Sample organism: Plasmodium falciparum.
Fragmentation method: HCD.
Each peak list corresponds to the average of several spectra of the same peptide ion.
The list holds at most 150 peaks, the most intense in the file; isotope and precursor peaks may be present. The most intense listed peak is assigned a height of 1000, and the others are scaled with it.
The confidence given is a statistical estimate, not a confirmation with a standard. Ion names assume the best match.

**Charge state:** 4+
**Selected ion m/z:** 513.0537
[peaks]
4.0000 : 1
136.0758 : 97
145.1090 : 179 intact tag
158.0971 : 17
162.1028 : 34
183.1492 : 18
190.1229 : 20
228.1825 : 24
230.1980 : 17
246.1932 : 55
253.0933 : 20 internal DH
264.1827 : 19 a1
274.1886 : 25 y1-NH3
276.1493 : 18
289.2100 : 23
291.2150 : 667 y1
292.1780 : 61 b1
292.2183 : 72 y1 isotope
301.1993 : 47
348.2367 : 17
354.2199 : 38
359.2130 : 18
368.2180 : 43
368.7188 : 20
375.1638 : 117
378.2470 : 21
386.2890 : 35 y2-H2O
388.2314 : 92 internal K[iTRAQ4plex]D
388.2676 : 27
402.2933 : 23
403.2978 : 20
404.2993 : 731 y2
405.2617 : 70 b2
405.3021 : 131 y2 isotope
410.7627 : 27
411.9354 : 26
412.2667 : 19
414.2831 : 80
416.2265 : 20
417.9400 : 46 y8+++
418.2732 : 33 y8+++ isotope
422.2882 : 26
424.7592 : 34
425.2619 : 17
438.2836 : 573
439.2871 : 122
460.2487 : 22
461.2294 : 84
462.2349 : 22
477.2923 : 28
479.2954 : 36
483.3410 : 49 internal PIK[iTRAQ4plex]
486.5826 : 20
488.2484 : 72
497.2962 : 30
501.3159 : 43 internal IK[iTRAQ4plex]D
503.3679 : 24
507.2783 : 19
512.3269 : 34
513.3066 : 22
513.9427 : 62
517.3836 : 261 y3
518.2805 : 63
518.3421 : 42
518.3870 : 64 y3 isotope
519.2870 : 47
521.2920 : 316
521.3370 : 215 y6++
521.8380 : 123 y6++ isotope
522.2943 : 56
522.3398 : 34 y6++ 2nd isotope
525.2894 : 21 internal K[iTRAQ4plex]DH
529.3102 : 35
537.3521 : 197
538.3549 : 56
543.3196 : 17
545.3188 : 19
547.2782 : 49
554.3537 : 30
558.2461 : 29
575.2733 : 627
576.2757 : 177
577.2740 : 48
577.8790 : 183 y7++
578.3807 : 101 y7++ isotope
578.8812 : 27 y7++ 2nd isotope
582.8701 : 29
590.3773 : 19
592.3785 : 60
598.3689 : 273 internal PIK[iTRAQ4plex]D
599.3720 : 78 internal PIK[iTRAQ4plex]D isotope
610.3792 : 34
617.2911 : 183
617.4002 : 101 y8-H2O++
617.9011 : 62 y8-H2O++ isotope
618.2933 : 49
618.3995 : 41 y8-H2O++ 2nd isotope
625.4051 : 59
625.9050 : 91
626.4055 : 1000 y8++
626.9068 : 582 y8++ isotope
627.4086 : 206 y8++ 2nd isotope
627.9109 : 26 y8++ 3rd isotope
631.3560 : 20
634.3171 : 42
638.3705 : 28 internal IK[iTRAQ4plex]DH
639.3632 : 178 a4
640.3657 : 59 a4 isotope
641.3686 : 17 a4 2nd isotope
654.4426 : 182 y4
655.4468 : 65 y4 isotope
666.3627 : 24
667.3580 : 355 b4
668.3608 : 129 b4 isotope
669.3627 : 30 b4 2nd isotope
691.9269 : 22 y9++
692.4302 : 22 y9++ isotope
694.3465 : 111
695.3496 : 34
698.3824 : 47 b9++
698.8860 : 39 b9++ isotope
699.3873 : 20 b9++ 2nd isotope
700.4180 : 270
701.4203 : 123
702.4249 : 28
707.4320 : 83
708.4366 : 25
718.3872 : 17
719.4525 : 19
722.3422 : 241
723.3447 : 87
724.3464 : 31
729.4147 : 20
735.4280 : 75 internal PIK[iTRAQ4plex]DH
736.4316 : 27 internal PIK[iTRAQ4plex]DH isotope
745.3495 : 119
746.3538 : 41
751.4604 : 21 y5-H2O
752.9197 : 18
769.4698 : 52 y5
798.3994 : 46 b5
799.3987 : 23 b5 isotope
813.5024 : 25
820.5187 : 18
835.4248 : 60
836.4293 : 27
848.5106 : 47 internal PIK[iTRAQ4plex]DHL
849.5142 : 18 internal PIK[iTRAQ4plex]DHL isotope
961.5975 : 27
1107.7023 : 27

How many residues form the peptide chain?
13 amino acid residues.

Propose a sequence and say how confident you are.
[iTRAQ4plex]-FIDFMPIK[iTRAQ4plex]DHLLK[iTRAQ4plex]
Match confidence: secure

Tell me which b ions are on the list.
b1, b2, b4, b5 and b9.

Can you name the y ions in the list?
y1, y2, y3, y4, y5, y6, y7, y8 and y9.

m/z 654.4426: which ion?
At m/z 654.4426: y4, corresponding to the last 4 residues (HLLK), charge 1+.